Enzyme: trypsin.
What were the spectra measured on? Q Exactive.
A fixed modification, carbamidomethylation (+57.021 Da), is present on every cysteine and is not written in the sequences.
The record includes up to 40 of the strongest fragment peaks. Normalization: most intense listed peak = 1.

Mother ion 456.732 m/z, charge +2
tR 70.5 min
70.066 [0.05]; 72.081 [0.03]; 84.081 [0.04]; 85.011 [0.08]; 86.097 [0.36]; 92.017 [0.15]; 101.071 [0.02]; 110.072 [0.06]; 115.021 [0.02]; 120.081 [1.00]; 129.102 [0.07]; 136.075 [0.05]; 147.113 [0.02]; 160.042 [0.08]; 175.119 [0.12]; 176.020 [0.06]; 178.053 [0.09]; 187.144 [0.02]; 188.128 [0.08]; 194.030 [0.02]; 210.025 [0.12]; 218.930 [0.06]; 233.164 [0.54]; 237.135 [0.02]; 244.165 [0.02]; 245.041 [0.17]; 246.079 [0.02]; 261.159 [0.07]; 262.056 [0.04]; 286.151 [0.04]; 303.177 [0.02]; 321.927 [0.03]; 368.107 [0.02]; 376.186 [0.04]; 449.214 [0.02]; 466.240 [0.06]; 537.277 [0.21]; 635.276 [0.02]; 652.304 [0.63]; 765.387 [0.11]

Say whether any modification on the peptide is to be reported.
No, there is none to report.

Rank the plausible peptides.
FLDAYQR
Confidence in the match: near certain, 99%

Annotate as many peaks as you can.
[(175.119, "y1"), (303.177, "y2"), (466.240, "y3"), (537.277, "y4"), (652.304, "y5"), (765.387, "y6"), (261.159, "b2"), (376.186, "b3"), (286.151, "y2-NH3"), (449.214, "y3-NH3"), (635.276, "y5-NH3"), (233.164, "a2"), (86.097, "L/I immonium"), (101.071, "Q immonium"), (120.081, "F immonium"), (136.075, "Y immonium")]

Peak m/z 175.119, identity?
The peak at m/z 175.119 is the ion y1, which here means the last residue (R), charge 1+.

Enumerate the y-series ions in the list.
y1, y2, y3, y4, y5 and y6.

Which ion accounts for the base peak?
Identity of m/z 120.081: F immonium - the immonium ion of phenylalanine.